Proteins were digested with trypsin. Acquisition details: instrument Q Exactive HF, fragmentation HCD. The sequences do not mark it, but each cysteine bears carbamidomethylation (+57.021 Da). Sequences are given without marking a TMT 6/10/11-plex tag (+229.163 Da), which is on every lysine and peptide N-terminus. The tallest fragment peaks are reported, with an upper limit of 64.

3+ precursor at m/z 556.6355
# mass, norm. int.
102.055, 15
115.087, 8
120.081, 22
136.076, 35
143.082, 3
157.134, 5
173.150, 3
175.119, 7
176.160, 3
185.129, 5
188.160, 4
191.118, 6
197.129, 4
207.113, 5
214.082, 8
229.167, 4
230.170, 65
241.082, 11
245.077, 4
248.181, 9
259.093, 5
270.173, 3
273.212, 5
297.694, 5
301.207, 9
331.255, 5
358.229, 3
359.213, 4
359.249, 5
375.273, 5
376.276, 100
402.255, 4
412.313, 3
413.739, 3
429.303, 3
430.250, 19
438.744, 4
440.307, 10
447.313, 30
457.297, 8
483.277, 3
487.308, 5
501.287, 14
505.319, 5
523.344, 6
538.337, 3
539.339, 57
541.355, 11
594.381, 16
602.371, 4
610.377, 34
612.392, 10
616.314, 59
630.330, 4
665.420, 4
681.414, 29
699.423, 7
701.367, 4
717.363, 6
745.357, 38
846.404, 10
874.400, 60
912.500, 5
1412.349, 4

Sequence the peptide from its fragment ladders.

Neutral mass 1666.885 Da (precursor m/z 556.6355, 3+).

y series read C-terminus first; origin at water plus a proton (19.018):
y1 376.276: +357.258 = K(+229.16)
y2 539.339: +163.063 = Y
y3 610.377: +71.038 = A
y4 681.414: +71.037 = A
Going from the last y ion to the whole peptide (MH+): 986.48 = an unread stretch

b ladder, read from the N-terminal end, beginning with a proton (1.007):
b1 301.207: +300.200 = A with the terminal +229.16
b2 430.250: +129.043 = E
b3 501.287: +71.037 = A
b4 616.314: +115.027 = D
b5 745.357: +129.043 = E
b6 874.400: +129.043 = E

From b 874.400, y 681.414 and the neutral mass: 113.09 = L/I

Peptide matched to the spectrum: AEADEEIAAYK, computed mass 1666.882 Da. Telling L from I takes more than these masses.

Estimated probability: 0.99
Identified fragments:
376.276  y1
539.339  y2
270.173  y2++
610.377  y3
681.414  y4
301.207  b1
430.250  b2
501.287  b3
616.314  b4
745.357  b5
874.400  b6
359.249  y1-NH3
483.277  b3-H2O
273.212  a1
402.255  a2
717.363  a5
846.404  a6
115.087  AA-CO internal
143.082  AA internal
157.134  IA-CO internal
185.129  IA internal
241.082  EE-H2O internal
245.077  DE internal
259.093  EE internal
102.055  Imm-E
136.076  Imm-Y
230.170  cleaved tag
Further peaks fit a co-eluting peptide: PITASSGSAAFAK/3 at m/z 555.99, with b2 440.307, y2 447.313, b3 541.355, y3 594.381, b4 612.392, y4 665.420, b5 699.423